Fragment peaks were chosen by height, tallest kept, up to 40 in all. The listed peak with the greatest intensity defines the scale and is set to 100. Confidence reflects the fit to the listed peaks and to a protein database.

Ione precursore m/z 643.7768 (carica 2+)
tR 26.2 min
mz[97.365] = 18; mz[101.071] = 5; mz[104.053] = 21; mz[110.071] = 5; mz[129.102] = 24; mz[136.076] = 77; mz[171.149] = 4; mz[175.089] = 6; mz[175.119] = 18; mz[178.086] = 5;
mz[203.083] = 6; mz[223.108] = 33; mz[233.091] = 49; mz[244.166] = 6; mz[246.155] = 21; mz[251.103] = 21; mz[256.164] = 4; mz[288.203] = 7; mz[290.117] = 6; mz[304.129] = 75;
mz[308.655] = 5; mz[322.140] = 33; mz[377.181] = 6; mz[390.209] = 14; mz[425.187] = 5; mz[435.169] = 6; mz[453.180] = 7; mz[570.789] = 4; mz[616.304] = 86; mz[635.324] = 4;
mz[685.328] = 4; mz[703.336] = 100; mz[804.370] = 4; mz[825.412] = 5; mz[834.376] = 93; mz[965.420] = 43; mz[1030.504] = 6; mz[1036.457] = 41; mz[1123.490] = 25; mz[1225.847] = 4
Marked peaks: 104.053 imm(M), 136.076 imm(Y), 175.089 int. AM-CO, 175.119 y1+, 203.083 int. AM, 223.108 a2+, 233.091 b2-H2O+, 246.155 y2+, 251.103 b2+, 290.117 int. SAM, 304.129 b3-H2O+, 308.655 y6++, 322.140 b3+, 390.209 y4+, 425.187 a4+, 435.169 b4-H2O+, 453.180 b4+, 616.304 y6+, 685.328 y7-H2O+, 703.336 y7+, 834.376 y8+, 965.420 y9+, 1036.457 y10+, 1123.490 y11+
Top hit: YSAMMSPEGSAR
P(correct): 99%
Mods: none | Chemical formula: C52H83N15O19S2 | Monoisotopic mass: 1285.5431 Da | Error: -3.2 ppm | Share of listed intensity explained: 88% | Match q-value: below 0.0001 | Protein: CDP-glycerol:poly(Glycerophosphate) glycerophosphotransferase (Pden_5027, A1BC43) | Position in protein: 37-48 | Organism: Paracoccus denitrificans | Measured neutral mass: 1285.539 Da | Order taken from the database: P7-E8, G9-S10

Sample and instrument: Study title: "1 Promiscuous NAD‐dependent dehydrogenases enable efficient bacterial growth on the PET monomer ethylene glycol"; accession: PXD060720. The sample under study is from Paracoccus denitrificans SD1. The peptides come from proteins digested with trypsin. How were the spectra acquired? On Orbitrap Exploris 480, using HCD.